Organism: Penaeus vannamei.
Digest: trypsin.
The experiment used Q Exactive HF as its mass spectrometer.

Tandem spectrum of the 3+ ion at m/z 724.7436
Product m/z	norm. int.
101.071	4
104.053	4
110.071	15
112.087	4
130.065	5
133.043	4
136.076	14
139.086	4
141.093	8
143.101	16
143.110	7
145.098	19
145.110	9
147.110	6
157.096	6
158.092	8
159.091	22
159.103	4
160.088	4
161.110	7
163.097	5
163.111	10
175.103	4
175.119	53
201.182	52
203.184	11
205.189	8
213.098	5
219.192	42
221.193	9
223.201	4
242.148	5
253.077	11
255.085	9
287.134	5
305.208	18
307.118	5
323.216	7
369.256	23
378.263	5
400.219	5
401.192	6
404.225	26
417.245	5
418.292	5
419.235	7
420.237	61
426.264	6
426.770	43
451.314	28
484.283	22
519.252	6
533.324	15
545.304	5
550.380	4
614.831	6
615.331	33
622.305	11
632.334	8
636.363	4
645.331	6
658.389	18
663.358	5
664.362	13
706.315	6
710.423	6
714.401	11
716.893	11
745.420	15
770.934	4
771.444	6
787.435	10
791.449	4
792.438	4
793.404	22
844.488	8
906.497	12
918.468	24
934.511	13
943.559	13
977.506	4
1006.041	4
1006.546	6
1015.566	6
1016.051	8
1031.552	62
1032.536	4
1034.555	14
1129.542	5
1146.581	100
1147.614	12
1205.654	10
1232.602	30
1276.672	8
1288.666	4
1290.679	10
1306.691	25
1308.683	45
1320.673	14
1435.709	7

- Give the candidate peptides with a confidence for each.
    [iTRAQ8plex]-K[iTRAQ8plex]N[Deamidated]DFDVVLIDTAGR (confidence 0.99)

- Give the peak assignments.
  175.119 -> y1, 404.225 -> y4, 519.252 -> y5, 632.334 -> y6, 745.420 -> y7, 844.488 -> y8, 943.559 -> y9, 1205.654 -> y11, 1320.673 -> y12, 1435.709 -> y13, 369.256 -> b1++, 426.770 -> b2++, 484.283 -> b3++, 615.331 -> b5++, 714.401 -> b7++, 770.934 -> b8++, 158.092 -> y1-NH3, 112.087 -> imm. R-NH3

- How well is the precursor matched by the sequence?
  Calc. m/z 724.7422, error +1.9 ppm.

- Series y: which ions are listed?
  y1, y4, y5, y6, y7, y8, y9, y11, y12 and y13.

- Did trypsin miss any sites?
  missed=1; after K1.